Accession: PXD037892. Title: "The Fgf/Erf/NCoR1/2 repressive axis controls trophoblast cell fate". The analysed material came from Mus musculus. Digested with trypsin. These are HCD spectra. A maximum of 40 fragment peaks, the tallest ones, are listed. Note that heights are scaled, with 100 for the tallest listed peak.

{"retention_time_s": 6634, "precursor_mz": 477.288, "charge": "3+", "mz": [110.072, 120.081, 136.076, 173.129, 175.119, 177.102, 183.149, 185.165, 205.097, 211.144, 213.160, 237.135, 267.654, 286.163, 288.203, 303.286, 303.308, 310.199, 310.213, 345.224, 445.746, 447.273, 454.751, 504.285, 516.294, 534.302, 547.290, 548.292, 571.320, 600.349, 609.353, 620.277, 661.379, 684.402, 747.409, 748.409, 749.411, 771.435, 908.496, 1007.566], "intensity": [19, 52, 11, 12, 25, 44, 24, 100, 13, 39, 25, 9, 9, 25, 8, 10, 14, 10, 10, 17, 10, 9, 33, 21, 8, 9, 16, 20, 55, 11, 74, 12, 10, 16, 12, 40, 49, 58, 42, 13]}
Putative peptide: VLPLVHSLPEGLR
How sure: 99%
Modified residues: none; Formula: C66H112N18O17; Theoretical neutral mass: 1428.8453 Da; Share of listed intensity explained: 66%; Cleavages seen: 10 of 12; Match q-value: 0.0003; Protein match: Nuclear receptor corepressor 1 (Ncor1, Q5RIM6); Position in protein: 127-139; Taxon: Mus musculus; Precursor neutral mass: 1428.842 Da; Peptide ends: one end was not made by the enzyme
Fragment annotation:
110.072,immonium H
175.119,y1
183.149,internal-LP-28
185.165,a2
211.144,internal-LP
213.160,b2
237.135,internal-VH
286.163,y5^2+
288.203,y2
310.213,b3
345.224,y3
445.746,y8-18^2+
447.273,internal-PLVH
454.751,y8^2+
504.285,y9^2+
534.302,internal-PLVHS
571.320,y5
600.349,y11-18^2+
609.353,y11^2+
684.402,y6
771.435,y7
908.496,y8
1007.566,y9